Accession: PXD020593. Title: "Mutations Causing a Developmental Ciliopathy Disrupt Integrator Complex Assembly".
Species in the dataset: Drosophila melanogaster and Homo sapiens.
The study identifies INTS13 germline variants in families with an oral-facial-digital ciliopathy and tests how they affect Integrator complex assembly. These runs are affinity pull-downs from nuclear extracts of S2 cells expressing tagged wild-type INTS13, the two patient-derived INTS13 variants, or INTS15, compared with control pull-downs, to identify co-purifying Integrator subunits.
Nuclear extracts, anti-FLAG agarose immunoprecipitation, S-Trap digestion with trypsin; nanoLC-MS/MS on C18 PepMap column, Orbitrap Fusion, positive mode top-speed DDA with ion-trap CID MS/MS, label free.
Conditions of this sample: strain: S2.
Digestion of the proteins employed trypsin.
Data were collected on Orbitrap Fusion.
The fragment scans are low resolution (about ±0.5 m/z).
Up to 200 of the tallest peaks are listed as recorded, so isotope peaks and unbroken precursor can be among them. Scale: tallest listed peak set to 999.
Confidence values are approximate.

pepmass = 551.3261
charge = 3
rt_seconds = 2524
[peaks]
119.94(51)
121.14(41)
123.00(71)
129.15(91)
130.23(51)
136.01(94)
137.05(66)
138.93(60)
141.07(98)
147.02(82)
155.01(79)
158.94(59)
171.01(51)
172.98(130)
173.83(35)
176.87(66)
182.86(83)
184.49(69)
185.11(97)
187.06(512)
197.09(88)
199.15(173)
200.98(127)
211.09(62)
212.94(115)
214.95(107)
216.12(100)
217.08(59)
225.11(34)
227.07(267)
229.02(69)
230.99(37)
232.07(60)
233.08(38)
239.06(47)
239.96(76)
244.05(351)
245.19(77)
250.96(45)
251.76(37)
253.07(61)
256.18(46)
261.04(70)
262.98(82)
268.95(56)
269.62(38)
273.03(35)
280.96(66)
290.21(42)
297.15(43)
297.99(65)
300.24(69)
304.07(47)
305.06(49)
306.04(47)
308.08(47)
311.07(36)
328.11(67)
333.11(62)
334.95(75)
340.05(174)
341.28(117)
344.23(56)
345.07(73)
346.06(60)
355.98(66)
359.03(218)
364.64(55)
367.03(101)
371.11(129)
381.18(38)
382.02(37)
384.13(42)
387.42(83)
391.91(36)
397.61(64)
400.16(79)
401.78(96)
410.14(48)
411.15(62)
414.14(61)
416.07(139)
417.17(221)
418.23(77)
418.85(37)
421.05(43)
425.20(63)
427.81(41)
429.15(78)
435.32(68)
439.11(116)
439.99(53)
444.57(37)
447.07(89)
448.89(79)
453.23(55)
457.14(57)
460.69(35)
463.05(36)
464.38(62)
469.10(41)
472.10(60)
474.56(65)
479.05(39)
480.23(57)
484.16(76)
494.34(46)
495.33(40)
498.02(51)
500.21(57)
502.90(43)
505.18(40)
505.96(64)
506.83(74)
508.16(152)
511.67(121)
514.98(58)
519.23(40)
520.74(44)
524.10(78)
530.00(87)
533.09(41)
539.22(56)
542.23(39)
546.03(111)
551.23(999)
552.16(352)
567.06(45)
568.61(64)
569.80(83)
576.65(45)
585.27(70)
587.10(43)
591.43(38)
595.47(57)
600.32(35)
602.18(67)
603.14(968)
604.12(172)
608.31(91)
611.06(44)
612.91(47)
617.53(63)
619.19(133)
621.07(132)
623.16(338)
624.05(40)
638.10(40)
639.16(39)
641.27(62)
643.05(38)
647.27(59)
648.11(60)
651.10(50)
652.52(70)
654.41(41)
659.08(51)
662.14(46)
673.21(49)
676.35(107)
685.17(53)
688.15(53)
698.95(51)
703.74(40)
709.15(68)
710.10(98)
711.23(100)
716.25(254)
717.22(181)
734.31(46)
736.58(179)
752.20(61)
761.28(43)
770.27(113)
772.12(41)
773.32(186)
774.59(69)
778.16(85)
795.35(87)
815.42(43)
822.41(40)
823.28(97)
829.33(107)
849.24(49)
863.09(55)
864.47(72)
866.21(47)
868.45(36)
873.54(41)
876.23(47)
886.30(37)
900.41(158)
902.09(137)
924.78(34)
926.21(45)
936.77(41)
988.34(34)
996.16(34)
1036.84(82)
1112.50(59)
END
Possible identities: {"LSPELVLAILGELER": "confident"}
Bond coverage: 8 of 14; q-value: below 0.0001; Source protein: Vacuolar protein-sorting-associated protein 25 (Vps25, Q7JXV9); Position in protein: 67-81; Protein's organism: Drosophila melanogaster; Stretches of unproven order: L1-S2, P3-L7, E14-R15
Assigned peaks: 172.98 a2, 200.98 b2, 304.07 y2, 417.17 y3, 418.23 y3 isotope, 546.03 y4, 603.14 y5, 604.12 y5 isotope, 716.25 y6, 823.28 b8, 829.33 y7, 900.41 y8